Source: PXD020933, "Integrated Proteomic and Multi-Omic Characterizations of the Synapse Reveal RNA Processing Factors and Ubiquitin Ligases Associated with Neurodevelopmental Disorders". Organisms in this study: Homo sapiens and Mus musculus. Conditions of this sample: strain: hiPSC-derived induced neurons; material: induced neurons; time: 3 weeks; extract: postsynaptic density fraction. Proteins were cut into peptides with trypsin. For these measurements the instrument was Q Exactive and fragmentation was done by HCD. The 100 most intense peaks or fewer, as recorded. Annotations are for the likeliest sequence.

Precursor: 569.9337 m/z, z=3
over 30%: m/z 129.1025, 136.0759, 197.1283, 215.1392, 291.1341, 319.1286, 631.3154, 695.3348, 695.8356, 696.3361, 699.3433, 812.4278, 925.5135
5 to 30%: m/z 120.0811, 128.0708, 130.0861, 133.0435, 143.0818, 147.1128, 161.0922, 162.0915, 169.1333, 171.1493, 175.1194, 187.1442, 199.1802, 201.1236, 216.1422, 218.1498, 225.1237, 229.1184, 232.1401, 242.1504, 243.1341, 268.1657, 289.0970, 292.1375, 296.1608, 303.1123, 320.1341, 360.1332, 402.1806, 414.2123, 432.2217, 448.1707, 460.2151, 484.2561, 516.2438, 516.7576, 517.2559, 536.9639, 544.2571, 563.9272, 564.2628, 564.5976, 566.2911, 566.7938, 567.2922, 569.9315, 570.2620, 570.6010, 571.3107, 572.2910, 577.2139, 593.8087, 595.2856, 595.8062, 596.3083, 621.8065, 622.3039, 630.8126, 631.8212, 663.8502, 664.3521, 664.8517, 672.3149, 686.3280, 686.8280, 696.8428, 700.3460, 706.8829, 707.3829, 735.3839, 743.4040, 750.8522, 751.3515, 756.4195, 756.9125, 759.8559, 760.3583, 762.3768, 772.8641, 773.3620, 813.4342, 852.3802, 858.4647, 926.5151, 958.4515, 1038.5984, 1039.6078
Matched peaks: y1 175.1194 | y2 232.1401 | y4 432.2217 | y8^2 460.2151 | y10^2 566.2911 | y11^2 630.8126 | y12^2 695.3348 | y13^2 759.8559 | b2 319.1286 | b3 448.1707 | b4 577.2139 | b8^2 516.7576 | y4-H2O 414.2123 | y11-H2O^2 621.8065 | y12-H2O^2 686.3280 | y13-H2O^2 750.8522 | a1 162.0915 | a2 291.1341 | p-H2O^3 563.9272 | p^3 569.9315 | imm Y 136.0759 | a2+i 292.1375 | b2+i 320.1341 | b8^2+i 517.2559 | p-H2O^3+i 564.2628 | p-H2O^3+2i 564.5976 | y10^2+i 566.7938 | y10^2+2i 567.2922 | p^3+i 570.2620 | p^3+2i 570.6010 | y11-H2O^2+i 622.3039 | y11^2+i 631.3154 | y11^2+2i 631.8212 | y12-H2O^2+i 686.8280 | y12^2+i 695.8356 | y12^2+2i 696.3361 | y12^2+3i 696.8428 | y13-H2O^2+i 751.3515 | y13^2+i 760.3583
Hits:
1. (+26.02)-YEEEVLSREDAEGR - 0.80
Neutral mass: 1706.779 Da